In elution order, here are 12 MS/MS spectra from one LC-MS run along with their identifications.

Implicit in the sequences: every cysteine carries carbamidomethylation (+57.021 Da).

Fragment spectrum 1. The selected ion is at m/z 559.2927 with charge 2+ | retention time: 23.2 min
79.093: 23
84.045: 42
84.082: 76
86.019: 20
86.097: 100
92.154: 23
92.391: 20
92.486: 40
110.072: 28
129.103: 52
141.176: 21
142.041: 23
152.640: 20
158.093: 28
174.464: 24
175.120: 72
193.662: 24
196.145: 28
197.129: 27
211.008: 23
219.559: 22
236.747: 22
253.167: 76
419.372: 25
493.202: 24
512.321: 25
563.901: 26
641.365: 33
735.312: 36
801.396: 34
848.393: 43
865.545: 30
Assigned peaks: 175.120: y1 +R | 735.312: y6 | 848.393: y7 +I | 512.321: b4 | 641.365: b5 +E | 801.396: b6 +C | 158.093: y1-17 | 253.167: b2-17 | 84.045: immonium E-18 | 86.097: immonium L/I
Possible identities: {"LRIEECAAR": "confident"}

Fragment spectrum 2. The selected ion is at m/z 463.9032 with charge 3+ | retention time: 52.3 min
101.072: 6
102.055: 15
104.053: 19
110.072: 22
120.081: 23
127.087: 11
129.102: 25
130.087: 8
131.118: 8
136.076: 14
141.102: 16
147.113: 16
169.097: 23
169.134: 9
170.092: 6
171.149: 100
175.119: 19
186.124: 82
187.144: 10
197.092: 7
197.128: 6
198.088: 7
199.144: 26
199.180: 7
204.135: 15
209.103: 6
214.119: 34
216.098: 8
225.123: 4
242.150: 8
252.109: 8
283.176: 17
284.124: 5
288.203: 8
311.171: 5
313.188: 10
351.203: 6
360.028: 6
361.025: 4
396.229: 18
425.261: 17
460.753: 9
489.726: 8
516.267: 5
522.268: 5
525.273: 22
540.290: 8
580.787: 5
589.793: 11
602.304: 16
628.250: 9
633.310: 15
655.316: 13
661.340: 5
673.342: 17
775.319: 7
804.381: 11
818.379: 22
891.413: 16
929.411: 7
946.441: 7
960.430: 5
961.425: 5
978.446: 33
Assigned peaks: 147.113: y1 +K | 204.135: y2 +G | 351.203: y3 +F | 602.304: y5 +HN | 673.342: y6 +A | 804.381: y7 +M | 891.413: y8 +S | 978.446: y9 +S | 489.726: y9(2+) | 199.144: b2 +VV | 313.188: b3 +N | 129.102: y1-18 | 130.087: y1-17 | 186.124: y2-18 | 960.430: y9-18 | 961.425: y9-17 | 171.149: a2 | 104.053: immonium M | 110.072: immonium H | 120.081: immonium F
Possible identities: {"VVNVSSMAHNFGK": "confident"}

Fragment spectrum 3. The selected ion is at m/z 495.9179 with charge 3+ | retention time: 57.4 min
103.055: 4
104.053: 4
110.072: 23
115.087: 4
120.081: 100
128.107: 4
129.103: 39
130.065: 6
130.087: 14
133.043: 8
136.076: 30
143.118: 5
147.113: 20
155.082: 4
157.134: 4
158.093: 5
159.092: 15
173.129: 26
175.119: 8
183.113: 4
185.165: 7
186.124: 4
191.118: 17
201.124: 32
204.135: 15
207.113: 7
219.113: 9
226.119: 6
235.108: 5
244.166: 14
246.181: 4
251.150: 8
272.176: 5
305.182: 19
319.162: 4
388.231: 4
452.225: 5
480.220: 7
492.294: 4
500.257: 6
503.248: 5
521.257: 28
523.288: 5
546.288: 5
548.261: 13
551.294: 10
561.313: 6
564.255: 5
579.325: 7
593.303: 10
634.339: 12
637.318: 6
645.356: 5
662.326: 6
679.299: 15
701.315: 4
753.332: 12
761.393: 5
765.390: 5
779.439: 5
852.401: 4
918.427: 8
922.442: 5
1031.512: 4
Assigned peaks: 147.113: y1 +K | 204.135: y2 +G | 305.182: y3 +T | 521.257: y5 +SE | 634.339: y6 +I | 480.220: b4 | 593.303: b5 +I | 753.332: b6 +C | 852.401: b7 +V | 129.103: y1-18 | 130.087: y1-17 | 186.124: y2-18 | 503.248: y5-18 | 201.124: a2 | 452.225: a4 | 110.072: immonium H | 133.043: immonium C(cam)
Possible identities: {"DLNHICVISETGK": "confident"}

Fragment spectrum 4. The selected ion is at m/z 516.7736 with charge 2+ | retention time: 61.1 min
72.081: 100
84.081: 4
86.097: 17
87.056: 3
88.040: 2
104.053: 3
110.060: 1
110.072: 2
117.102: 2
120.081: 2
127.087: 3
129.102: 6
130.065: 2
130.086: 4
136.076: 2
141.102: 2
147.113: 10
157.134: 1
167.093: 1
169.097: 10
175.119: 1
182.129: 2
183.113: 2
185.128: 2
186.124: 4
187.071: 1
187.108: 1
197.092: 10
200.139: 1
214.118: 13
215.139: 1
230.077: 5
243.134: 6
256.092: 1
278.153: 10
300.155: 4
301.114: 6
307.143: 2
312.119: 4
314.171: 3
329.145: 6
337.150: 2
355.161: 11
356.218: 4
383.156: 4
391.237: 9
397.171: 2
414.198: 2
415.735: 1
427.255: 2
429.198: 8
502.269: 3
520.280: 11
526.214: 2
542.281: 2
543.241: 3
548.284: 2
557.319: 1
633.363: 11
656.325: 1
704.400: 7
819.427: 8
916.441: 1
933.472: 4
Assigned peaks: 147.113: y1 +K | 278.153: y2 +M | 391.237: y3 +L | 520.280: y4 +E | 633.363: y5 +I | 704.400: y6 +A | 819.427: y7 +D | 933.472: y8 +N | 214.118: b2 +VN | 329.145: b3 +D | 129.102: y1-18 | 130.086: y1-17 | 502.269: y4-18 | 916.441: y8-17 | 197.092: b2-17 | 312.119: b3-17 | 383.156: b4-17 | 186.124: a2 | 157.134: int AI-28 | 185.128: int AI | 187.071: int DA | 215.139: int IE-28 | 230.077: int ND | 243.134: int IE | 300.155: int DAI | 301.114: int NDA | 314.171: int AIE | 356.218: int IEL | 414.198: int NDAI | 427.255: int AIEL | 429.198: int DAIE | 72.081: immonium V | 84.081: immonium K-17 | 86.097: immonium L/I | 87.056: immonium N | 88.040: immonium D | 104.053: immonium M
Possible identities: {"VNDAIELMK": "confident"}

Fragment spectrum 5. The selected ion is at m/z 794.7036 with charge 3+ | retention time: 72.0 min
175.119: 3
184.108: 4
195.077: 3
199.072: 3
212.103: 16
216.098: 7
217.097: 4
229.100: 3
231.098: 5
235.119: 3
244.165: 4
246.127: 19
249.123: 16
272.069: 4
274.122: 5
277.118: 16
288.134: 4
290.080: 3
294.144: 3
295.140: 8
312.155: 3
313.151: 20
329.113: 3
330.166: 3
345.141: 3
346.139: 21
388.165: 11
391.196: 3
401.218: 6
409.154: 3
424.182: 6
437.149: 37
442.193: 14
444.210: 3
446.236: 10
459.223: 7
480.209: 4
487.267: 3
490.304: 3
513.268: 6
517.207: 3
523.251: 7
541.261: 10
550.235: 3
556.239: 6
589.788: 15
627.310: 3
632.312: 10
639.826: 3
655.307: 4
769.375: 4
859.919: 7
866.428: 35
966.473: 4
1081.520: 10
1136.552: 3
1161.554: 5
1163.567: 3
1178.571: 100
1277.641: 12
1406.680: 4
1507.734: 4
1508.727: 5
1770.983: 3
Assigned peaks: 175.119: y1 +R | 446.236: y4 +SSP | 632.312: y5 +W | 769.375: y6 +H | 866.428: y7 +P | 1081.520: y9 +SQ | 541.261: y9(2+) | 1178.571: y10 +P | 589.788: y10(2+) | 1277.641: y11 +V | 1406.680: y12 +E | 1507.734: y13 +T | 859.919: y15(2+) +PN | 277.118: b2 +FE | 437.149: b3 +C | 550.235: b4 +I | 1161.554: y10-17 | 249.123: a2 | 409.154: a3 | 184.108: int NP-28 | 212.103: int NP | 216.098: int NT | 231.098: int TE | 235.119: int PH | 246.127: int CI-28 | 272.069: int EC-18 | 274.122: int CI | 290.080: int EC | 295.140: int PNT-18 | 312.155: int TEV-18 | 313.151: int PNT | 330.166: int TEV | 345.141: int NTE | 388.165: int CIN | 442.193: int PNTE | 444.210: int NTEV | 517.207: int ECIN | 1508.727: y13 iso1
Possible identities: {"FECINPNTEVPSQPHWSSPR": "confident"}

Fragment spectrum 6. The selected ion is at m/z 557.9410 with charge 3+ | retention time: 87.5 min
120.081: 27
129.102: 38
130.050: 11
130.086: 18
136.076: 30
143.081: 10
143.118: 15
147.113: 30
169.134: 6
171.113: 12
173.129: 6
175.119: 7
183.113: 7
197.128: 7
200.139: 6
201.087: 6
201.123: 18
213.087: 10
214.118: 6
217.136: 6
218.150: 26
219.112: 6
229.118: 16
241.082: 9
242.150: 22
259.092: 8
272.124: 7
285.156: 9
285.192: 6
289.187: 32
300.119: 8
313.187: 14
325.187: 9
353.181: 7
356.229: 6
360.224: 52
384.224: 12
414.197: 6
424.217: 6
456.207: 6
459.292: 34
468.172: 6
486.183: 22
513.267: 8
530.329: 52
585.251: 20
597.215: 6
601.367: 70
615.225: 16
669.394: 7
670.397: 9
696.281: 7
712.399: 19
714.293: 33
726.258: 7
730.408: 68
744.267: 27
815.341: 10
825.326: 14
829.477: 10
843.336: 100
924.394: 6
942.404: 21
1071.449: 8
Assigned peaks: 147.113: y1 +K | 218.150: y2 +A | 289.187: y3 +A | 360.224: y4 +A | 459.292: y5 +V | 530.329: y6 +A | 601.367: y7 +A | 730.408: y8 +E | 829.477: y9 +V | 197.128: b2 +VP | 456.207: b5 +DSG | 585.251: b6 +E | 714.293: b7 +E | 843.336: b8 +E | 942.404: b9 +V | 1071.449: b10 +E | 129.102: y1-18 | 130.086: y1-17 | 200.139: y2-18 | 201.123: y2-17 | 712.399: y8-18 | 696.281: b7-18 | 825.326: b8-18 | 924.394: b9-18 | 169.134: a2 | 815.341: a8 | 143.081: int AA | 143.118: int AV-28 | 171.113: int AV | 201.087: int EA | 213.087: int PD | 214.118: int AAA | 229.118: int EV | 241.082: int EE-18 | 242.150: int AAV | 259.092: int EE | 272.124: int EAA | 300.119: int PDS | 313.187: int AAVA | 486.183: int PDSGE | 615.225: int PDSGEE
Possible identities: {"VPDSGEEEVEAAVAAAK": "probable"}

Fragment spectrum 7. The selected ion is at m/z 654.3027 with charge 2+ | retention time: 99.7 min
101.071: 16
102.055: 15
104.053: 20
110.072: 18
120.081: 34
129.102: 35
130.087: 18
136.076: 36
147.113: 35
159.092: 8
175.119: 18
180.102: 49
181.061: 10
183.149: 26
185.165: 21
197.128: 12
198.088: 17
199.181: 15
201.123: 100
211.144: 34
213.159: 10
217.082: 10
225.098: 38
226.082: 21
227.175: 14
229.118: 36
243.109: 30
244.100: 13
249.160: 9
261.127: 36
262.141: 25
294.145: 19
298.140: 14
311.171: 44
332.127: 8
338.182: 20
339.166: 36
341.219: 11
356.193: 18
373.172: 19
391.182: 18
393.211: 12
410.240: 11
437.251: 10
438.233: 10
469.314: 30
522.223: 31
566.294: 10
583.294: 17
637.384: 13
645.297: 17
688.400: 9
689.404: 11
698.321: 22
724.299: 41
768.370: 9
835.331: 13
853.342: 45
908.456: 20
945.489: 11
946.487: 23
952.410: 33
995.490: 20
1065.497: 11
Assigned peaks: 147.113: y1 +K | 262.141: y2 +D | 391.182: y3 +E | 522.223: y4 +M | 724.299: y6 +AM | 853.342: y7 +E | 952.410: y8 +V | 1065.497: y9 +I | 243.109: b2 +QN | 356.193: b3 +I | 129.102: y1-18 | 130.087: y1-17 | 373.172: y3-18 | 835.331: y7-18 | 225.098: b2-18 | 226.082: b2-17 | 338.182: b3-18 | 339.166: b3-17 | 437.251: b4-18 | 438.233: b4-17 | 566.294: b5-18 | 768.370: b7-18 | 101.071: a1 | 645.297: parent-18(2+) | 332.127: int EAM | 102.055: immonium E | 104.053: immonium M
Possible identities: {"QNIVEAMMEDK": "confident"}

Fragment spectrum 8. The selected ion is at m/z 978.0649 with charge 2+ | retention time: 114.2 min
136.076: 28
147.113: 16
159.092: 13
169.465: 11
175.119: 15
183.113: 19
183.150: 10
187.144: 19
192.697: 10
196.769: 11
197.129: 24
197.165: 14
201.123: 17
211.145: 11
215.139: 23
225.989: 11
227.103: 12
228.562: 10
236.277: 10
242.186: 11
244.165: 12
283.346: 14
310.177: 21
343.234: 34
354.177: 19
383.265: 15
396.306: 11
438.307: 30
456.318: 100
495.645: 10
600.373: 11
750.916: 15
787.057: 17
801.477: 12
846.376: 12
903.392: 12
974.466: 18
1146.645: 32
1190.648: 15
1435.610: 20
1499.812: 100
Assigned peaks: 147.113: y1 +K | 310.177: y2 +Y | 1146.645: y10 | 1499.812: y14 | 215.139: b2 +TL | 343.234: b3 +K | 456.318: b4 +L | 197.129: b2-18 | 438.307: b4-18 | 187.144: a2 | 183.150: int LP-28 | 211.145: int LP | 242.186: int LK | 354.177: int PGAQ | 136.076: immonium Y
Possible identities: {"TLKLPGAQPVEVLEAVYK": "probable"}

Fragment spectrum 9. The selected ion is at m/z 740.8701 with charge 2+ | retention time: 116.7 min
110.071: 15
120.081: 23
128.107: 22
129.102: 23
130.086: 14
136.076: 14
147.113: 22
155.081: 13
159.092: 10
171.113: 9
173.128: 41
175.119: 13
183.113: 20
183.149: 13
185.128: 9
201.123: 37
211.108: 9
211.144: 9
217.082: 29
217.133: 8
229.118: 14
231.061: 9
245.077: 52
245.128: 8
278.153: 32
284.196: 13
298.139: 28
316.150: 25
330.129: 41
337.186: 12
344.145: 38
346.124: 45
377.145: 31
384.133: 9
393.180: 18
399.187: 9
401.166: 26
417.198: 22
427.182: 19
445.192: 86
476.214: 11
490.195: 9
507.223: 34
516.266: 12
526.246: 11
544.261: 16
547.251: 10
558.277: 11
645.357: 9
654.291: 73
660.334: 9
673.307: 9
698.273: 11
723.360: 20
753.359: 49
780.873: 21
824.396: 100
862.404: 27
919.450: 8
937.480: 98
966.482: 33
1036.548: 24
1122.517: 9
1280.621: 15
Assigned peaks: 147.113: y1 +K | 278.153: y2 +M | 393.180: y3 +D | 507.223: y4 +N | 654.291: y5 +F | 753.359: y6 +V | 824.396: y7 +A | 937.480: y8 +I | 1036.548: y9 +V | 1280.621: y11 +DE | 201.123: b2 +VT | 316.150: b3 +D | 445.192: b4 +E | 544.261: b5 +V | 129.102: y1-18 | 130.086: y1-17 | 490.195: y4-17 | 183.113: b2-18 | 298.139: b3-18 | 427.182: b4-18 | 526.246: b5-18 | 173.128: a2 | 417.198: a4 | 516.266: a5 | 171.113: int AV | 185.128: int IA | 211.108: int EV-18 | 217.082: int TD | 229.118: int EV | 245.077: int DE | 284.196: int VIA | 344.145: int DEV | 346.124: int TDE | 377.145: int FND | 476.214: int VFND | 120.081: immonium F
Possible identities: {"VTDEVIAVFNDMK": "confident"}

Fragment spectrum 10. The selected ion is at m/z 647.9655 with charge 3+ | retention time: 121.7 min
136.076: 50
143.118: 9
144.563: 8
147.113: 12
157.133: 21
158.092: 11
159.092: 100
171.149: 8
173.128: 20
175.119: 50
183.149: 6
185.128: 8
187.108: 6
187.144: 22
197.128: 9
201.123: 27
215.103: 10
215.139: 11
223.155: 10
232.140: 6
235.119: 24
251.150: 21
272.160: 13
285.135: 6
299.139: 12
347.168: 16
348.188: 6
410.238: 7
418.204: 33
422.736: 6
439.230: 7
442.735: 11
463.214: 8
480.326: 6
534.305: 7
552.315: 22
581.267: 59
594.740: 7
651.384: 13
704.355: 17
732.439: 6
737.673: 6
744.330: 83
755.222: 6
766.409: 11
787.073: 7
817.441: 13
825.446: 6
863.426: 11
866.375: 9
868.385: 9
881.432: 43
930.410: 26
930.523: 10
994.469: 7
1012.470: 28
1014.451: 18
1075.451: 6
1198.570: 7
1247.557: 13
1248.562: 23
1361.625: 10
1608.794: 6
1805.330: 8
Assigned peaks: 175.119: y1 +R | 347.168: y3 +GD | 418.204: y4 +A | 581.267: y5 +Y | 744.330: y6 +Y | 930.410: y7 +W | 251.150: b2 +HL | 439.230: b4 +ST | 552.315: b5 +L | 651.384: b6 +V | 766.409: b7 +D | 881.432: b8 +D | 1012.470: b9 +M | 1361.625: b11 +WY | 158.092: y1-17 | 534.305: b5-18 | 863.426: b8-18 | 994.469: b9-18 | 223.155: a2 | 173.128: int LS-28 | 187.108: int VD-28 | 187.144: int TL-28 | 197.128: int TL-18 | 201.123: int LS | 215.103: int VD | 215.139: int TL | 136.076: immonium Y | 159.092: immonium W
Possible identities: {"HLSTLVDDMWYYAGDR": "confident"}

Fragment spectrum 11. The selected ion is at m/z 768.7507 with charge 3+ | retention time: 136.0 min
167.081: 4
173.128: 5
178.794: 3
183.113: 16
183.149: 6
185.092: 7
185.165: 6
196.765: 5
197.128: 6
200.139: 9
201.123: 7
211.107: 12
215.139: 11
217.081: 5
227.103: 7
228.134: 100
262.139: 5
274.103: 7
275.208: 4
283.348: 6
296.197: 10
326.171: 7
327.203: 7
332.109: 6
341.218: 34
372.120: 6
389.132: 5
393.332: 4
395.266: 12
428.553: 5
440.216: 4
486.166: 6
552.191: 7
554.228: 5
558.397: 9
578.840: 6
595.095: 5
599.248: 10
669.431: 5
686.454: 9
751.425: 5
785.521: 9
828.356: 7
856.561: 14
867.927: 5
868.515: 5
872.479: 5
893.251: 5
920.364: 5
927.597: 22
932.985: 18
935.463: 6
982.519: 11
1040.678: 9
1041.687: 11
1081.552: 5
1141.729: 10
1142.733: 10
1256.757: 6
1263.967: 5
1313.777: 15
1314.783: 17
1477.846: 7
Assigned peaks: 275.208: y2 +KK | 558.397: y5 +GLL | 686.454: y6 +Q | 785.521: y7 +V | 856.561: y8 +A | 927.597: y9 +A | 1040.678: y10 +L | 1141.729: y11 +T | 1256.757: y12 +D | 1313.777: y13 +G | 932.985: y18(2+) | 982.519: y19(2+) +V | 228.134: b2 +LN | 341.218: b3 +L | 669.431: y6-17 | 211.107: b2-17 | 200.139: a2 | 197.128: int TL-18 | 215.139: int TL | 217.081: int SE | 274.103: int GSE | 327.203: int NLV | 332.109: int SED | 389.132: int GSED | 1041.687: y10 iso1 | 1142.733: y11 iso1 | 1314.783: y13 iso1
Possible identities: {"LNLVGSEDYGDTLAAVQGLLKK": "confident"}

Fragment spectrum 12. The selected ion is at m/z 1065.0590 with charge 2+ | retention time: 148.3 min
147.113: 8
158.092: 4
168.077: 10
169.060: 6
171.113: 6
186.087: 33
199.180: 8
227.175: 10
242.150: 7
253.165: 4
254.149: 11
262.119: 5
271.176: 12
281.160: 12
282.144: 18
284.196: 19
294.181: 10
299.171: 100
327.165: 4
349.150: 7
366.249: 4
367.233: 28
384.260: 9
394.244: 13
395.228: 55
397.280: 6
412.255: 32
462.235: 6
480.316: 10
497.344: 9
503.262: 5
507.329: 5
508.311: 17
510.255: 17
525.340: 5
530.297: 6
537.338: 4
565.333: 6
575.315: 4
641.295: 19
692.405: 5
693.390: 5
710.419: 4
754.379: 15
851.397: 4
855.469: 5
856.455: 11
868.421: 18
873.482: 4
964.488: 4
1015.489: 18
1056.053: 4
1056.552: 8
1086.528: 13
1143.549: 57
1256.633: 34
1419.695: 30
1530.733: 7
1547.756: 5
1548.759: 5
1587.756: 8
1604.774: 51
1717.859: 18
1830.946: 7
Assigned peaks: 147.113: y1 +K | 294.181: y2 +F | 395.228: y3 +T | 510.255: y4 +D | 641.295: y5 +M | 754.379: y6 +L | 868.421: y7 +N | 1015.489: y8 +F | 1086.528: y9 +A | 1143.549: y10 +G | 1256.633: y11 +L | 1419.695: y12 +Y | 1547.756: y13 +Q | 1604.774: y14 +G | 1717.859: y15 +L | 1830.946: y16 +L | 186.087: b2 +QG | 299.171: b3 +I | 412.255: b4 +L | 525.340: b5 +L | 710.419: b7 +GQ | 873.482: b8 +Y | 851.397: y7-17 | 1530.733: y13-17 | 1587.756: y14-17 | 168.077: b2-18 | 169.060: b2-17 | 281.160: b3-18 | 282.144: b3-17 | 394.244: b4-18 | 507.329: b5-18 | 508.311: b5-17 | 565.333: b6-17 | 692.405: b7-18 | 693.390: b7-17 | 855.469: b8-18 | 856.455: b8-17 | 158.092: a2 | 271.176: a3 | 384.260: a4 | 497.344: a5 | 1056.053: parent-18(2+) | 1056.552: parent-17(2+) | 171.113: int GI | 199.180: int IL-28 | 227.175: int IL | 242.150: int LGA | 262.119: int FN | 284.196: int GIL | 349.150: int GQY | 397.280: int GILL | 462.235: int LGQY | 1548.759: y13 iso1
Possible identities: {"QGILLGQYLGAFNLMDTFK": "confident"}

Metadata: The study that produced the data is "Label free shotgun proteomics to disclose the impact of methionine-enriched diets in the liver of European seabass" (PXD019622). Organism(s): Dicentrarchus labrax. Sample details: material: liver; time: 85 days of feeding. Proteins were digested with trypsin. MS used: Q Exactive.